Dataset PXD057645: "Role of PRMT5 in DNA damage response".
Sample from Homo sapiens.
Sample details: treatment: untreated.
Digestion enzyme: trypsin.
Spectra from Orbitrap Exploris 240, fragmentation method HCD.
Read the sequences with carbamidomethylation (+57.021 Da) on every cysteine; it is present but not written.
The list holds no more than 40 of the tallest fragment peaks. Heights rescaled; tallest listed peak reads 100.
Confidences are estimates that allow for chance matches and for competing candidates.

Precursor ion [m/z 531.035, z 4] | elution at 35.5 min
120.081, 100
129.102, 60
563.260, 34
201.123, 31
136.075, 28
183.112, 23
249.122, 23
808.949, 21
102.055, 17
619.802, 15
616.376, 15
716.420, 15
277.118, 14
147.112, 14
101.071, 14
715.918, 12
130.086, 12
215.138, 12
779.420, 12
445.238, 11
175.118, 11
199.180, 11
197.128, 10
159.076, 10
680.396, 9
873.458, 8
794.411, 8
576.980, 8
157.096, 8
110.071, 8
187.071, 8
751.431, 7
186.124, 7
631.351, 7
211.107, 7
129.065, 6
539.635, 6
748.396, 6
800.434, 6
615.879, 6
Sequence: EVFEDAAEIRLVSKDGKSK [probable]
Modifications: none | Molecular formula: C92H153N25O32 | Intensity explained: 62% | Observed mass: 2120.111 Da
Ions assigned:
120.081, 100 (imm F)
129.102, 60 (y1-H2O)
563.260, 34 (n/a)
201.123, 31 (a2)
136.075, 28 (n/a)
183.112, 23 (n/a)
249.122, 23 (internal FE-CO)
808.949, 21 (y15²⁺)
102.055, 17 (a1)
619.802, 15 (n/a)
616.376, 15 (n/a)
716.420, 15 (y13²⁺ iso1)
277.118, 14 (internal FE)
147.112, 14 (y1)
101.071, 14 (n/a)
715.918, 12 (y13²⁺)
130.086, 12 (y1-NH3)
215.138, 12 (n/a)
779.420, 12 (n/a)
445.238, 11 (n/a)
175.118, 11 (n/a)
199.180, 11 (n/a)
197.128, 10 (n/a)
159.076, 10 (internal DA-CO)
680.396, 9 (y12²⁺)
873.458, 8 (n/a)
794.411, 8 (b14²⁺)
576.980, 8 (n/a)
157.096, 8 (n/a)
110.071, 8 (n/a)
187.071, 8 (internal DA)
751.431, 7 (y14²⁺)
186.124, 7 (internal GK)
631.351, 7 (n/a)
211.107, 7 (b2-H2O)
129.065, 6 (n/a)
539.635, 6 (y15³⁺)
748.396, 6 (n/a)
800.434, 6 (y15-NH3²⁺)
615.879, 6 (y11²⁺)